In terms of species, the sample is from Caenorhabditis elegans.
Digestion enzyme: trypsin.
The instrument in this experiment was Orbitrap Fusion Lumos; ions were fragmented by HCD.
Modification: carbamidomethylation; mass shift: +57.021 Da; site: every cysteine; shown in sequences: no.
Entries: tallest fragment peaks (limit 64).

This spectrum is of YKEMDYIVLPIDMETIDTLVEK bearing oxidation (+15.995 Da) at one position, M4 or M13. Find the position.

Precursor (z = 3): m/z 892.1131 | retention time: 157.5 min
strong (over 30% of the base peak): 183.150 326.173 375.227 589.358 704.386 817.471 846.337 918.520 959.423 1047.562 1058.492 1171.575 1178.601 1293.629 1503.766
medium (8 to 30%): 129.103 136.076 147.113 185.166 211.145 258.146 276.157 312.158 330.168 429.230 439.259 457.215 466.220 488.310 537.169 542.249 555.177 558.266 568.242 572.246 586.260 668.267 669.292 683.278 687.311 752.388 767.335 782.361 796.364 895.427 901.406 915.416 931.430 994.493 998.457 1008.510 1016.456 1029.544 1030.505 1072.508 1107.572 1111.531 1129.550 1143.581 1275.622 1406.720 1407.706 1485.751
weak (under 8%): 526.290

The fragment evidence, b_7 at 959.423, b_8 at 1058.492 and y_11 at 1293.629, agrees with M4 but not with M13. The answer is M4, corresponding to YKEM(+15.99)DYIVLPIDMETIDTLVEK.

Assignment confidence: very strong
Matched peaks:
129.10 → y_1-H2O
136.08 → immonium Y
147.11 → y_1
183.15 → internal LP-CO
211.15 → internal LP
258.15 → y_2-H2O
276.16 → y_2
312.16 → internal TID-H2O
326.17 → internal PID
330.17 → internal TID
375.23 → y_3
439.26 → internal LPID
457.22 → internal PIDM
488.31 → y_4
555.18 → internal EM(+15.99)DY
568.24 → b_4
586.26 → internal PIDME
589.36 → y_5
683.28 → b_5
704.39 → y_6
752.39 → y_13++
817.47 → y_7
846.34 → b_6
895.43 → b_7-CH4SO
918.52 → y_8
931.43 → a_7
959.42 → b_7
994.49 → b_8-CH4SO
1029.54 → y_9-H2O
1047.56 → y_9
1058.49 → b_8
1107.57 → b_9-CH4SO
1143.58 → a_9
1171.58 → b_9
1178.60 → y_10
1275.62 → y_11-H2O
1293.63 → y_11
1406.72 → y_12
1485.75 → y_13-H2O
1503.77 → y_13